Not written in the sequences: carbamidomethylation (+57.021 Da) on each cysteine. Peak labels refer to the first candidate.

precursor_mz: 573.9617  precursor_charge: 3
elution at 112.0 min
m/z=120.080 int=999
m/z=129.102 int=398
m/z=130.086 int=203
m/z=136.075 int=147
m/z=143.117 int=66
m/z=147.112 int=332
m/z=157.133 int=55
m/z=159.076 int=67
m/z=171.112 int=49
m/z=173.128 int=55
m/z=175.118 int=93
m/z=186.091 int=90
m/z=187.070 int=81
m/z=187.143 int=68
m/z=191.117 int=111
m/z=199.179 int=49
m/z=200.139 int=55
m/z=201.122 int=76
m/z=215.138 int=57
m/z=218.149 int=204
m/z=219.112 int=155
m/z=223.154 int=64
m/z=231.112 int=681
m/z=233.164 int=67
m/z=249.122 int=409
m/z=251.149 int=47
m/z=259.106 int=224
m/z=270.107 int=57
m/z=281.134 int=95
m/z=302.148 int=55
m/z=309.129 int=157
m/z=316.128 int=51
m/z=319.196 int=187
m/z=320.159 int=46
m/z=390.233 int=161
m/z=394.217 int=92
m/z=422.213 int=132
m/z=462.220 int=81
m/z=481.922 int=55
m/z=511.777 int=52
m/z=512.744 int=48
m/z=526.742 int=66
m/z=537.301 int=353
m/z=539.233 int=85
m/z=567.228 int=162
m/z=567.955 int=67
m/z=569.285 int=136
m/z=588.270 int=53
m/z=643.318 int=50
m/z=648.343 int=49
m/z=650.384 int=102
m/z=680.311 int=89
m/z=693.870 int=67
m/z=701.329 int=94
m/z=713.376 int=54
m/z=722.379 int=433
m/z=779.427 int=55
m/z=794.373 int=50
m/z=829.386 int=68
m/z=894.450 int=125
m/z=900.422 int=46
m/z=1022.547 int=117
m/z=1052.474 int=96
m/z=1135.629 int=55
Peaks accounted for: {"147.112": "y1 +K", "218.149": "y2 +A", "319.196": "y3 +T", "390.233": "y4 +A", "537.301": "y5 +F", "650.384": "y6 +I", "779.427": "y7 +E", "894.450": "y8 +D", "1022.547": "y9 +K", "511.777": "y9++", "1135.629": "y10 +I", "693.870": "y13++ +GGH", "722.379": "y14++ +G", "481.922": "y14+++", "129.102": "y1-H2O", "130.086": "y1-NH3", "200.139": "y2-H2O", "201.122": "y2-NH3", "713.376": "y14-H2O++", "259.106": "b2-H2O", "316.128": "b3-H2O", "567.228": "b6-H2O", "680.311": "b7-H2O", "462.220": "b9-H2O++", "1052.474": "b10-H2O", "526.742": "b10-H2O++", "249.122": "a2", "567.955": "p-H2O+++", "191.117": "internal FA-CO", "219.112": "internal FA", "223.154": "internal HI-CO", "251.149": "internal HI", "302.148": "internal FAT-H2O", "309.129": "internal GGGH", "320.159": "internal FAT", "120.080": "F immonium"}
Peptide candidates: {"EFGGGHIKDEIFATAK": "very high"}
Formula: C78H118N20O24
Calculated monoisotopic mass: 1718.8628 Da
Error: +0.3 ppm
Backbone bonds with an ion: 12 of 15
Precursor neutral mass: 1718.863 Da
Order taken from the database: E1-F2, G4-H6

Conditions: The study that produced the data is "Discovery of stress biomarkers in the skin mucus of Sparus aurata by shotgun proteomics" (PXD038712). Sample organism: Sparus aurata. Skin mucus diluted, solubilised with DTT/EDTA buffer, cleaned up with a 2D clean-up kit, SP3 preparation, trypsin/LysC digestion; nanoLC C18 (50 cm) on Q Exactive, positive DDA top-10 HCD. The sample: material: skin mucus; treatment: hypoxia. The protease here was trypsin. These spectra were measured on Q Exactive.